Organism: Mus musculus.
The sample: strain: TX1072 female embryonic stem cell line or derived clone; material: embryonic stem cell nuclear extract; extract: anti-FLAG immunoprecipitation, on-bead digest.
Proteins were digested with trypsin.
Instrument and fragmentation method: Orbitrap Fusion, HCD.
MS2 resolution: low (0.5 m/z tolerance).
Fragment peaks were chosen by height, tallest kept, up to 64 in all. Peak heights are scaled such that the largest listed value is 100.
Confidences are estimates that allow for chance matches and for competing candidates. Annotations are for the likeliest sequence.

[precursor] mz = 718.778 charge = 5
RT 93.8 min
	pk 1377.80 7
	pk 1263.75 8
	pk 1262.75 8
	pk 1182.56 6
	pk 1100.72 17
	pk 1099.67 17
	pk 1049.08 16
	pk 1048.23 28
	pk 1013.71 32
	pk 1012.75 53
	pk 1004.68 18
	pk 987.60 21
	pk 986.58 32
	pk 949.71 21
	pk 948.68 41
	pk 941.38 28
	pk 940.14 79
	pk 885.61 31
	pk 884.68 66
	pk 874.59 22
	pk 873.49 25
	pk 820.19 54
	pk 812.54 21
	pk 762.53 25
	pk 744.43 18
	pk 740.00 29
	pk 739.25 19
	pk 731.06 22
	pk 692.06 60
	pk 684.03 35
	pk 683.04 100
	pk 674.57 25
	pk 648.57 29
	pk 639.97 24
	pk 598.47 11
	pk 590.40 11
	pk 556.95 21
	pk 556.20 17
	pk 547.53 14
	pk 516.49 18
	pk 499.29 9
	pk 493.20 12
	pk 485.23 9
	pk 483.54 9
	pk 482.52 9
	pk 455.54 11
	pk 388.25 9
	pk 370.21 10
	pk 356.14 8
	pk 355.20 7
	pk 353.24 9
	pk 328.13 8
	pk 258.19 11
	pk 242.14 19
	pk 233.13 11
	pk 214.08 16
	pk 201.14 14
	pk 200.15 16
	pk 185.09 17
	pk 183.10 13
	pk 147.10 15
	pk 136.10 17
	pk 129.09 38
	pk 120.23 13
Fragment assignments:
m/z 147.10: y1
m/z 388.25: y3
m/z 516.49: y4
m/z 744.43: y6
m/z 873.49: y7
m/z 986.58: y8
m/z 1099.67: y9
m/z 1262.75: y10
m/z 762.53: y12^2
m/z 820.19: y13^2
m/z 884.68: y14^2
m/z 948.68: y15^2
m/z 1012.75: y17^2
m/z 1048.23: y18^2
m/z 242.14: b2
m/z 370.21: b3
m/z 556.20: b9^2
m/z 648.57: b11^2
m/z 692.06: b12^2
m/z 812.54: b15^2
m/z 129.09: y1-H2O
m/z 499.29: y4-NH3
m/z 353.24: b3-NH3
m/z 214.08: a2
m/z 120.23: imm F
m/z 136.10: imm Y
m/z 987.60: y8 M+1
m/z 1263.75: y10 M+1
Assignment: QLQKEHEAFLASLAGAQEDFNYLLELDKQIK, probability 98%
Calculated mass: 3588.8464 Da
Bonds covered: 20 of 30
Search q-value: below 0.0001
From protein: Spectrin alpha chain, erythrocytic 1 (Spta1, P08032)
Protein's organism: Mus musculus
Order not fixed by the main ion series: Q1-L2, K4-F9, L10-A11, F20-N21, L26-D27, Q29-I30